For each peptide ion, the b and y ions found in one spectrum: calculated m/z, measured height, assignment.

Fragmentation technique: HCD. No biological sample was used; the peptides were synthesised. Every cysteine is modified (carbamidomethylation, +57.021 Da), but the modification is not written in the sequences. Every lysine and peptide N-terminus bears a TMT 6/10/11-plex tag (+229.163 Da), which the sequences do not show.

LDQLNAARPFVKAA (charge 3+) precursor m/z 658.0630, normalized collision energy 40
161.092 7 y2
343.254 28 b1
458.281 100 b2
518.350 35 y3
544.843 7 y8^2
556.325 35 b8^2
580.361 9 y9^2
586.340 72 b3
617.418 26 y4
637.383 5 y10^2
678.385 5 b10^2
693.925 12 y11^2
699.424 37 b4
757.954 47 y12^2
764.487 16 y5
813.467 37 b5
815.467 33 y13^2
861.540 84 y6
884.504 26 b6
955.541 19 b7
1273.758 5 y10

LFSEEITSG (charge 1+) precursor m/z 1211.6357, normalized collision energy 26
343.254 16 b1
490.323 17 b2
577.355 11 b3
706.397 24 b4
835.440 82 b5
948.524 100 b6
1049.572 60 b7
1136.604 28 b8

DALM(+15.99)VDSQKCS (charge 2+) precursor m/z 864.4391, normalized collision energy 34
266.081 2 y2
345.197 95 b1
416.234 97 b2
529.318 82 b3
623.338 34 y3
676.354 21 b4
731.902 13 b9^2
751.397 23 y4
775.422 8 b5
811.918 14 b10^2
838.429 100 y5
890.449 18 b6
953.456 39 y6
977.481 4 b7
1052.524 26 y7
1199.560 4 y8
1312.644 2 y9
1383.681 4 y10

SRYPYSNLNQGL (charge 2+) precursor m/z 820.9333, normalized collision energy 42
132.102 17 y1
189.123 9 y2
317.202 8 b1
473.303 31 b2
492.261 22 b6^2
549.282 100 b7^2
605.825 22 b8^2
636.367 8 b3
662.836 40 y11^2
726.875 7 b10^2
755.386 3 b11^2
896.483 4 b5
983.515 9 b6
1005.500 1 y9
1097.558 35 b7
1168.563 2 y10
1210.642 4 b8
1324.685 12 b9

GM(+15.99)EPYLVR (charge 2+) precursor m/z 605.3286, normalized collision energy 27
175.119 100 y1
274.187 4 y2
287.192 9 b1
387.271 6 y3
434.227 4 b2
563.270 53 b3
647.388 72 y5
823.386 12 b5
936.470 18 b6
1035.538 19 b7

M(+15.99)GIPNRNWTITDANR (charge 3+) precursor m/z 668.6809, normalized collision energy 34
175.119 40 y1
360.199 100 y3
475.226 5 y4
547.311 15 b3
576.274 20 y5
658.343 5 b9^2
689.358 15 y6
729.366 15 y12^2
790.405 20 y7
814.419 30 y14^2
822.922 15 b12^2
976.485 5 y8
1090.528 5 y9

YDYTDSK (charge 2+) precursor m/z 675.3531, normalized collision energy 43
376.276 23 y1
393.234 32 b1
463.308 89 y2
508.260 100 b2
578.335 18 y3
671.324 16 b3
679.382 15 y4
772.371 8 b4
842.446 26 y5
887.398 45 b5
957.473 16 y6
974.430 10 b6

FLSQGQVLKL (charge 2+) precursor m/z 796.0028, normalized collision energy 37
377.239 100 b1
489.360 55 y2
490.323 51 b2
577.355 35 b3
602.444 44 y3
701.512 23 y4
705.413 23 b4
730.456 55 b9^2
762.435 16 b5
829.571 8 y5
886.592 29 y6
890.493 39 b6
989.562 30 b7
1014.651 12 y7
1101.683 31 y8
1102.646 29 b8
1214.767 20 y9

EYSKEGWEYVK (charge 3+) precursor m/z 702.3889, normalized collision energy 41
359.213 72 b1
376.276 100 y1
475.344 37 y2
483.787 8 b4^2
522.276 30 b2
548.308 17 b5^2
576.819 20 b6^2
609.308 21 b3
638.407 40 y3
669.858 22 b7^2
734.380 46 b8^2
767.450 24 y4
792.445 6 y9^2
815.911 12 b9^2
865.445 3 b10^2
873.977 7 y10^2
953.529 11 y5
1010.551 20 y6
1095.609 3 b5
1139.593 11 y7
1152.630 10 b6
1467.752 5 b8

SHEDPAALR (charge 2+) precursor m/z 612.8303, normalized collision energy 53
175.119 91 y1
288.203 10 y2
317.202 32 b1
349.669 86 b4^2
359.240 7 y3
398.195 6 b5^2
430.277 5 y4
454.261 33 b2
527.330 100 y5
583.304 15 b3
698.331 45 b4

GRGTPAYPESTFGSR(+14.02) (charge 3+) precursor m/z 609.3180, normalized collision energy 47
189.135 100 y1
222.150 18 b2^2
250.661 9 b3^2
276.167 5 y2
287.192 100 b1
301.185 15 b4^2
333.188 25 y3
349.711 17 b5^2
385.230 48 b6^2
443.293 14 b2
466.761 35 b7^2
480.257 27 y4
500.314 5 b3
515.288 13 b8^2
579.809 19 b9^2
581.304 19 y5
601.362 9 b4
623.325 7 b10^2
668.336 72 y6
698.415 15 b5
747.383 10 b12^2
769.452 37 b6
797.379 41 y7
894.432 55 y8
932.515 12 b7
1057.495 4 y9